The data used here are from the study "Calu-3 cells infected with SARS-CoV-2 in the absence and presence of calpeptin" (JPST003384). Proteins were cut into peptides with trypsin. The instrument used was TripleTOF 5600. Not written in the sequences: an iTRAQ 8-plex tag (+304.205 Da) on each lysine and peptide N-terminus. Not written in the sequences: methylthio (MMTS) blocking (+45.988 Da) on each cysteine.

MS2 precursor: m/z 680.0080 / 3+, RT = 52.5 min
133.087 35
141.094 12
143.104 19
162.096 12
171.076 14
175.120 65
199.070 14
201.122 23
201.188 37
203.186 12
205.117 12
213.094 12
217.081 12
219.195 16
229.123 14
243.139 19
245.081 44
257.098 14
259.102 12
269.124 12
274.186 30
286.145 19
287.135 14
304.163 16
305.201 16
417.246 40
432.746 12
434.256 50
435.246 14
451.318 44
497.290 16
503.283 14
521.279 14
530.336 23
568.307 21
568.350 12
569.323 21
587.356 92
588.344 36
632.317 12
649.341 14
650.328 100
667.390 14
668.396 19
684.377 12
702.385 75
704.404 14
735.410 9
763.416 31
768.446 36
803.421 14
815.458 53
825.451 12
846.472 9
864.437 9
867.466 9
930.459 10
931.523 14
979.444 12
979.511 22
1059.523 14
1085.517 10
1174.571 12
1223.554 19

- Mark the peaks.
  {"175.120": "y1 +R", "304.163": "y2 +E", "417.246": "y3 +L", "530.336": "y4 +I", "587.356": "y5 +G", "702.385": "y6 +D", "815.458": "y7 +I", "1059.523": "y9 +ED", "1174.571": "y10 +D", "434.256": "b1 +E", "521.279": "b2 +S", "650.328": "b3 +E", "763.416": "b4 +I", "1223.554": "b8", "287.135": "y2-NH3", "684.377": "y6-H2O", "503.283": "b2-H2O", "632.317": "b3-H2O", "199.070": "internal-SE-H2O", "217.081": "internal-SE"}

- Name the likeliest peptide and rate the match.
  ESEITDEDIDGILER 0.99

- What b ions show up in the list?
  b1, b2, b3, b4 and b8.

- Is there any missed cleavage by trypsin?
  No, none.